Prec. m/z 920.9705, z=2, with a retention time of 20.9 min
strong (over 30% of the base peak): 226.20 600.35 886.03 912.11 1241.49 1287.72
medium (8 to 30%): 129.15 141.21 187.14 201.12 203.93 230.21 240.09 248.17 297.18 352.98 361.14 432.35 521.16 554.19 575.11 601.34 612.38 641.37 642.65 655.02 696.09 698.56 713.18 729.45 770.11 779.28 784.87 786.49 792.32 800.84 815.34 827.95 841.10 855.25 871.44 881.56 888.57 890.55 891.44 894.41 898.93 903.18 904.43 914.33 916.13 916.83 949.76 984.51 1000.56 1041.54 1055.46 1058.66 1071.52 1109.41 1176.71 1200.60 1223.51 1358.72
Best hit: GEAPKASEAEAAEPAALTK
How sure: almost certain
Could also be: none
Modifications: none
Formula: C78H129N21O30
Theoretical neutral mass: 1839.9214 Da
Matched intensity: 49%
Bonds covered: 13 of 18
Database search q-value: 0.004
Protein: Brain abundant membrane attached signal protein 1 (BASP1, A0A8D0PSH7)
Location: 121-139
Species: Sus scrofa
Peptide ends: one end was not made by the enzyme
Residues the ladder does not order: G1-E2, A3-K5, P14-A15, T18-K19
Matched peaks:
129.15  y1-18
187.14  b2
230.21  a3 or y2-18
240.09  b3-18
248.17  y2
361.14  y3
432.35  y4
554.19  b6
600.35  y6
601.34  y6 isotope
641.37  b7
729.45  y7
770.11  b8
827.95  y17^2+
871.44  y9
912.11  precursor-18^2+
1000.56  y10
1041.54  b11
1071.52  y11
1200.60  y12
1223.51  b13-18
1241.49  b13
1287.72  y13
1358.72  y14

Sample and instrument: Sample from Sus scrofa domesticus. Sample conditions: strain: Duroc; material: seminal plasma extracellular vesicles; method: nano-LC C18, Orbitrap Fusion Lumos, positive mode, data-dependent acquisition. Proteolytic enzyme: trypsin. Fragment ions were generated by HCD. Fragment m/z values are accurate only to about 0.5.